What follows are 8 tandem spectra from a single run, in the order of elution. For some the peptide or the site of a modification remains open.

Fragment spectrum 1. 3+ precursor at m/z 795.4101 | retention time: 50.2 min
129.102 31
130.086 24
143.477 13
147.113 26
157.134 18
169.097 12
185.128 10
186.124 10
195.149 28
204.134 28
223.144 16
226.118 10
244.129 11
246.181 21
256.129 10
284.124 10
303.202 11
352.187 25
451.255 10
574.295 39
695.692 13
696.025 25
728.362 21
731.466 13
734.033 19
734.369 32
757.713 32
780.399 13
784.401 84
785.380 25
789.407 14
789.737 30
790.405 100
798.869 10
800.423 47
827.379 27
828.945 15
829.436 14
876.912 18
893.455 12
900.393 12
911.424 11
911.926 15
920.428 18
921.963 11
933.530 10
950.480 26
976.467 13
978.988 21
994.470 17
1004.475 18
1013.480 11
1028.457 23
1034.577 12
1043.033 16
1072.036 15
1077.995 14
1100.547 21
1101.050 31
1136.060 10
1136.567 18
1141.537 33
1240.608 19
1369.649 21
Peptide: IADKNAD[Carbamidomethyl]DRFFTSDVSVSLVK, very weak, 35%; or IADK[Carbamidomethyl]NADDRFFTSDVSVSLVK, very weak, 30%; or anything else, very weak, 35%
The site of the modification is ambiguous.
Fragment matches for the first candidate: {"129.10": "y1-H2O", "130.09": "y1-NH3", "147.11": "y1", "157.13": "a2", "185.13": "b2", "246.18": "y2", "695.69": "y18+++", "696.03": "y18+++ isotope", "731.47": "y7", "734.03": "y19+++", "734.37": "y19+++ isotope", "757.71": "y20+++", "785.38": "b7", "789.41": "precursor-H2O+++", "789.74": "precursor-NH3+++", "800.42": "y14++", "827.38": "b14++", "876.91": "b15++", "911.42": "b16-H2O++", "911.93": "b16-H2O++ isotope", "920.43": "b16++", "921.96": "y16++", "933.53": "y9", "978.99": "y17++", "1004.48": "b18-H2O++", "1013.48": "b18++", "1034.58": "y10", "1043.03": "y18++", "1100.55": "y19++", "1101.05": "y19++ isotope", "1136.06": "y20++", "1136.57": "y20++ isotope"}

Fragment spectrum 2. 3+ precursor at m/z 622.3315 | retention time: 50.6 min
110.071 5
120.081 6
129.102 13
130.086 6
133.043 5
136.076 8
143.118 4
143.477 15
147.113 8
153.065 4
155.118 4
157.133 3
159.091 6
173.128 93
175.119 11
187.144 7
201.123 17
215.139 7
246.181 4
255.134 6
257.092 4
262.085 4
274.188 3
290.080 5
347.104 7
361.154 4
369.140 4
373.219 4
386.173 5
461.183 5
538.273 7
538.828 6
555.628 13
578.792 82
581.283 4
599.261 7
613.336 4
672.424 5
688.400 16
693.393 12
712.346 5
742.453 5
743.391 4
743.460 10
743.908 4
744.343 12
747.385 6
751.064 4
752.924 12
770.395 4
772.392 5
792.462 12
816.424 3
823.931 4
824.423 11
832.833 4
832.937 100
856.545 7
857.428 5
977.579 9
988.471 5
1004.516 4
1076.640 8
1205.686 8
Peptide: TVC[Carbamidomethyl]EGLEVK[Carbamidomethyl]VSFGGVVK, strong, 90%
Molecular formula: C82H137N21O26S; Protein: Mitotic chromosome and X-chromosome-associated protein mix-1 (mix-1, Q09591); Order not fixed by the main ion series: T1-V2, G5-L6, S11-G14
Fragment matches: {"120.08": "imm(F)", "129.10": "y1-H2O", "130.09": "y1-NH3", "133.04": "imm(C(cam))", "147.11": "y1", "173.13": "y3++", "201.12": "b2", "246.18": "y2", "262.09": "int. C[Carbamidomethyl]E-CO", "290.08": "int. C[Carbamidomethyl]E", "347.10": "int. C[Carbamidomethyl]EG", "361.15": "b3", "538.83": "y10++", "555.63": "y15+++", "688.40": "y13++", "693.39": "y7", "752.92": "y14++", "792.46": "y8", "823.93": "y15-H2O++", "824.42": "y15-NH3++", "832.94": "y15++", "977.58": "y9", "1076.64": "y10", "1205.69": "y11"}

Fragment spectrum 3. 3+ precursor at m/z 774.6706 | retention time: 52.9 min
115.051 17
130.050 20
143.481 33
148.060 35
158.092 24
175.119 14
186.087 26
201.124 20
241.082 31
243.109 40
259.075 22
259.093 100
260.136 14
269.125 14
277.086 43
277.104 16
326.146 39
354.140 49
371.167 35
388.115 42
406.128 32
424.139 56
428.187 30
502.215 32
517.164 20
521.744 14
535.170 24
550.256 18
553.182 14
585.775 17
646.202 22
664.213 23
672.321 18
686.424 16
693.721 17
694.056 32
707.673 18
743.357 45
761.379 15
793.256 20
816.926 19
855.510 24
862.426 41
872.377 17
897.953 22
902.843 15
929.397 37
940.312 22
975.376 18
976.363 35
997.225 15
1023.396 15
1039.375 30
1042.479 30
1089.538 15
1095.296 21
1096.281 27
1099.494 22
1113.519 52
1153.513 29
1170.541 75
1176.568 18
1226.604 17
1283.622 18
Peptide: GAGGQPTTSD[Carbamidomethyl]LGAIVEEEEM[Oxidation]EE, moderate, 70%; or anything else, very weak, 30%
Fragment matches: {"115.05": "int. GG", "130.05": "y1-H2O", "148.06": "y1", "158.09": "a3", "186.09": "b3", "243.11": "b4", "259.08": "int. EM[Oxidation]-H2O", "259.09": "y2-H2O", "277.09": "int. EM[Oxidation]", "277.10": "y2", "354.14": "b5-NH3", "371.17": "b5", "406.13": "y3-H2O", "424.14": "y3", "535.17": "y4-H2O", "553.18": "y4", "664.21": "y5-H2O", "672.32": "int. PTTSD[Carbamidomethyl]L", "793.26": "y6-H2O", "929.40": "b10", "940.31": "y7", "975.38": "y8-CH4SO", "1039.38": "y8", "1042.48": "b11", "1099.49": "b12", "1153.51": "b13-NH3", "1170.54": "b13", "1283.62": "b14"}

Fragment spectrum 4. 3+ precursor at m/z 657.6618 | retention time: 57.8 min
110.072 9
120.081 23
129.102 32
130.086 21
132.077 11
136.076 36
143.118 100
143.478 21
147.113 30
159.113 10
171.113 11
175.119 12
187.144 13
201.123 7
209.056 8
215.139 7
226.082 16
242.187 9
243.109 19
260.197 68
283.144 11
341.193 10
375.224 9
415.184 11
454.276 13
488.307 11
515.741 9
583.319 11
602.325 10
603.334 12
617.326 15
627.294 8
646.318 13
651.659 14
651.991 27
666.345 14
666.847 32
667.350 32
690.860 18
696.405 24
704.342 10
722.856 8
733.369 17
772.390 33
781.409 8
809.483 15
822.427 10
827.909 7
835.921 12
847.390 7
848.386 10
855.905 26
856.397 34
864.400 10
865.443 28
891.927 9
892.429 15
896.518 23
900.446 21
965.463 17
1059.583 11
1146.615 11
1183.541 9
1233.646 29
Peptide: GIEDLGEKFNQLDLDLK with an aluminium ion in place of three protons (+23.958 Da) (unlocalised), weak, 40%; or anything else, weak, 60%
Fragment matches: {"120.08": "imm(F)", "129.10": "y1-H2O", "130.09": "y1-NH3", "143.12": "a2", "147.11": "y1", "171.11": "b2", "242.19": "y2-H2O", "260.20": "y2", "375.22": "y3", "415.18": "b4", "488.31": "y4", "603.33": "y5", "651.66": "precursor-H2O+++", "651.99": "precursor-NH3+++", "847.39": "b15-H2O++", "856.40": "b15++", "891.93": "y15-H2O++", "892.43": "y15-H2O++ isotope"}

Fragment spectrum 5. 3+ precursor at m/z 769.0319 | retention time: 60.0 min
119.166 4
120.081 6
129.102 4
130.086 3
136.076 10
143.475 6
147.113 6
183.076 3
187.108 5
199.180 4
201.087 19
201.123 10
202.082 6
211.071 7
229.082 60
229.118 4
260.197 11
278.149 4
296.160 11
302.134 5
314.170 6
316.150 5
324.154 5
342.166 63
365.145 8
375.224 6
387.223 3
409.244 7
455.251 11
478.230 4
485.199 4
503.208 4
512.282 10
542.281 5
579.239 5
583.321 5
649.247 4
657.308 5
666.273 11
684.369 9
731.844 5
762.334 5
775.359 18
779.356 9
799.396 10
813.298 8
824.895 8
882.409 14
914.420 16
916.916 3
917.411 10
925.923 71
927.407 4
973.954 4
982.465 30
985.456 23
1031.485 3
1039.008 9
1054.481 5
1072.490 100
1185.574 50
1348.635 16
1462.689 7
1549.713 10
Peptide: [Acetyl]-ADLLSDVSNYISADDTAHDLK, moderate, 80%; or anything else, very weak, 20%
Fragment matches: {"129.10": "y1-H2O", "130.09": "y1-NH3", "136.08": "imm(Y)", "147.11": "y1", "187.11": "int. VS", "201.09": "a2", "201.12": "int. LS", "202.08": "int. SN", "211.07": "b2-H2O", "229.08": "b2", "229.12": "int. DL", "260.20": "y2", "302.13": "int. SDV", "314.17": "a3", "316.15": "int. LSD", "324.15": "b3-H2O", "342.17": "b3", "365.15": "int. SNY", "375.22": "y3", "455.25": "b4", "478.23": "int. SNYI", "512.28": "y4", "542.28": "b5", "583.32": "y5", "657.31": "b6", "684.37": "y6", "731.84": "y13++", "775.36": "y14++", "799.40": "y7", "824.90": "y15++", "882.41": "y16++", "914.42": "y8", "916.92": "y17-H2O++", "917.41": "y17-NH3++", "925.92": "y17++", "973.95": "y18-NH3++", "982.47": "y18++", "985.46": "y9", "1039.01": "y19++", "1054.48": "y10-H2O", "1072.49": "y10", "1185.57": "y11", "1348.64": "y12", "1462.69": "y13", "1549.71": "y14"}

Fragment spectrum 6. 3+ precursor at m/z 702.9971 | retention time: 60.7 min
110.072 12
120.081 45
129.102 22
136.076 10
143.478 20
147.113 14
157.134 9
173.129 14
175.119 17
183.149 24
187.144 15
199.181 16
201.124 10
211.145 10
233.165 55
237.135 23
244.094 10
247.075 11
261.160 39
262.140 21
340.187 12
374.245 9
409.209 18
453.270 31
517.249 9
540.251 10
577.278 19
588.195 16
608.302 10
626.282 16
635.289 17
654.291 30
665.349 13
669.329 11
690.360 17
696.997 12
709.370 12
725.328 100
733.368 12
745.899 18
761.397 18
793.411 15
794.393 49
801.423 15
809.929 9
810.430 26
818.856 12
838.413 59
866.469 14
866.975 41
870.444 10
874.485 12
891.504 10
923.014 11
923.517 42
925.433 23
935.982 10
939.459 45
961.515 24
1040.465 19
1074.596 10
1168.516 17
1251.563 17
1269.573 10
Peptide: LPIEPN[Deamidated]EMDQTLANMFDK, strong, 95%
Molecular formula: C91H143N21O32S2; Protein: Condensin complex subunit dpy-26 (dpy-26, G5EGE9); Order not fixed by the main ion series: L1-P2, I3-E4, P5-N6
Fragment matches: {"120.08": "imm(F)", "129.10": "y1-H2O", "147.11": "y1", "183.15": "a2", "211.15": "b2", "244.09": "int. DQ", "247.08": "int. MD", "262.14": "y2", "340.19": "int. PIE", "409.21": "y3", "453.27": "b4", "540.25": "y4", "588.20": "int. PN[Deamidated]EMD", "654.29": "y5", "665.35": "b6", "697.00": "precursor-H2O+++", "725.33": "y6", "794.39": "b7", "818.86": "y14-H2O++", "838.41": "y7", "925.43": "b8", "939.46": "y8", "1040.47": "b9", "1168.52": "b10", "1251.56": "b11-H2O", "1269.57": "b11"}

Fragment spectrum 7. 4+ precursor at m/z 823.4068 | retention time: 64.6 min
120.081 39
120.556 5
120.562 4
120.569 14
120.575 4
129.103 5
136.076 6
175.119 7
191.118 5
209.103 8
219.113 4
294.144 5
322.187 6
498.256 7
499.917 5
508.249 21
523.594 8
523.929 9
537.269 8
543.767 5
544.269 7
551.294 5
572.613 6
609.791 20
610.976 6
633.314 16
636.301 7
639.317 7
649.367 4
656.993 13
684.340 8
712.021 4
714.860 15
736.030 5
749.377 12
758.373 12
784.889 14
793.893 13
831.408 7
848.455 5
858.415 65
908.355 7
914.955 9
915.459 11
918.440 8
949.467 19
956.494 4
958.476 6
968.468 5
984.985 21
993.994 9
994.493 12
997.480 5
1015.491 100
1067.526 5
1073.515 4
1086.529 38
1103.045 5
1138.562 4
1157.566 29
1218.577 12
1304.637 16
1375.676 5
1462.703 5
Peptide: HAATVAYGK[Carbamidomethyl]MMPLSAEISAFAAPSFFSAMTK, moderate, 70%; or anything else, very weak, 30%
Fragment matches: {"120.08": "imm(F)", "129.10": "y1-H2O", "136.08": "imm(Y)", "191.12": "int. AF-CO", "209.10": "b2", "219.11": "int. AF", "498.26": "int. PLSAE", "508.25": "y9++", "537.27": "y5", "543.77": "y10++", "544.27": "b10++", "551.29": "b6", "572.61": "b16+++", "609.79": "b11++", "639.32": "b18+++", "684.34": "y6", "712.02": "b20+++", "714.86": "b13++", "749.38": "b14-H2O++", "758.37": "b14++", "784.89": "b15-H2O++", "793.89": "b15++", "831.41": "y7", "858.42": "b16++", "914.96": "b17++", "915.46": "b17++ isotope", "918.44": "y8", "949.47": "b18-H2O++", "956.49": "b9", "958.48": "b18++", "984.99": "b19-H2O++", "993.99": "b19++", "994.49": "b19++ isotope", "997.48": "y9-H2O", "1015.49": "y9", "1067.53": "b20++", "1086.53": "y10", "1103.05": "b21++", "1138.56": "b22++", "1157.57": "y11", "1218.58": "b11", "1304.64": "y12", "1375.68": "y13", "1462.70": "y14"}

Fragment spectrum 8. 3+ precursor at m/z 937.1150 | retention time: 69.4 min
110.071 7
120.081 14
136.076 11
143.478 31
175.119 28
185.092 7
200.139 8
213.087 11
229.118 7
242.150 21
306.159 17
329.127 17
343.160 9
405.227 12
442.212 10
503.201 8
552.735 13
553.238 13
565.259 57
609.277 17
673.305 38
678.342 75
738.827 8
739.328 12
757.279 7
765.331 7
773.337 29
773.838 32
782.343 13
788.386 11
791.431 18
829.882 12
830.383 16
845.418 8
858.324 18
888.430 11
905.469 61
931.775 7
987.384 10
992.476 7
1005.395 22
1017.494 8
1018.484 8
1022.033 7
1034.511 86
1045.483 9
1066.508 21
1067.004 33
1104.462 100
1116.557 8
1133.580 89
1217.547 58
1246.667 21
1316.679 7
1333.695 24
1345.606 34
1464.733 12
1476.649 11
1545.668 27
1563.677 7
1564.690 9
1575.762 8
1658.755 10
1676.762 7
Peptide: none found

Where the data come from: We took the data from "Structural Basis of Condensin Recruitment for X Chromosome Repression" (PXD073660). Organism(s): Caenorhabditis elegans. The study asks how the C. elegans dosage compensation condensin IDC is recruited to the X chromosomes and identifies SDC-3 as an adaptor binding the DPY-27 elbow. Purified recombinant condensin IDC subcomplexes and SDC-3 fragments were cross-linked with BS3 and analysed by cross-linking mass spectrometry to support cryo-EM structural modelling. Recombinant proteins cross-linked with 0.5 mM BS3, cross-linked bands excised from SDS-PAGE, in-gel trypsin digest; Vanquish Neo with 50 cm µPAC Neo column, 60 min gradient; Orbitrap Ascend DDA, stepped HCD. Sample details: treatment: BS3 cross-linking; dose: 0.5 mM BS3; extract: in-gel trypsin digest of cross-linked bands. Protease: trypsin. Acquisition was done on Orbitrap Ascend.